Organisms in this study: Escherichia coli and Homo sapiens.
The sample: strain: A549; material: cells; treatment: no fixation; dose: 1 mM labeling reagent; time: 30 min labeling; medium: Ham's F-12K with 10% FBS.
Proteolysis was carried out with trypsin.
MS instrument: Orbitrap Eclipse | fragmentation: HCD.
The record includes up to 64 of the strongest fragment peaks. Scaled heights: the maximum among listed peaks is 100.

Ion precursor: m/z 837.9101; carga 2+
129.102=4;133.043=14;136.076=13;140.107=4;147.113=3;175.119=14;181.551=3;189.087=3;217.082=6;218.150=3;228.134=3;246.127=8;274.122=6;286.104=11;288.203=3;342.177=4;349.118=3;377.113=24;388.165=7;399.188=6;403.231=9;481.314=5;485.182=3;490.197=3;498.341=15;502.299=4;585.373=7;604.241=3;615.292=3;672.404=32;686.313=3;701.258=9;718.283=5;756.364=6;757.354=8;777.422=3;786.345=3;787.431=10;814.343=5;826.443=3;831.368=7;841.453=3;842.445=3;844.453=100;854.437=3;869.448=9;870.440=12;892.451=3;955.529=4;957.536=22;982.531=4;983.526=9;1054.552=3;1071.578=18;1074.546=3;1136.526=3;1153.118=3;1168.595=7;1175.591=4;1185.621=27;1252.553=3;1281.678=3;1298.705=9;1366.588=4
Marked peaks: y1 +R 175.12, y2 +I 288.20, y4 +PL 498.34, y5 +S 585.37, y6 +S 672.40, y7 +D 787.43, y8 +G 844.45, y9 +I 957.54, y10 +N 1071.58, y11 +N 1185.62, y12 +L 1298.71, b2 +SE 217.08, b3 +C(+57.02) 377.11, b4 +L 490.20, b5 +N 604.24, b6 +N 718.28, b7 +I 831.37, y4-17 481.31, y8-18 826.44, y10-17 1054.55, y11-17 1168.60, y12-17 1281.68, b6-17 701.26, b7-17 814.34, a2 189.09, a3 349.12, LN internal 228.13, C(+57.02)L-28 internal 246.13, C(+57.02)L internal 274.12, LNN internal 342.18, C(+57.02)LN internal 388.17, imm. C(cam) 133.04
Candidates:
#1 SEC(+57.02)LNNIGDSSPLIR (0.99)
Calculated monoisotopic mass: 1673.8043 Da
Intensity explained: 71%
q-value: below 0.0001
From protein: Transportin-1 (TNPO1, Q92973)
Protein's organism: Homo sapiens
Neutral mass: 1673.806 Da
Order not shown by the fragments: S1-E2, P12-L13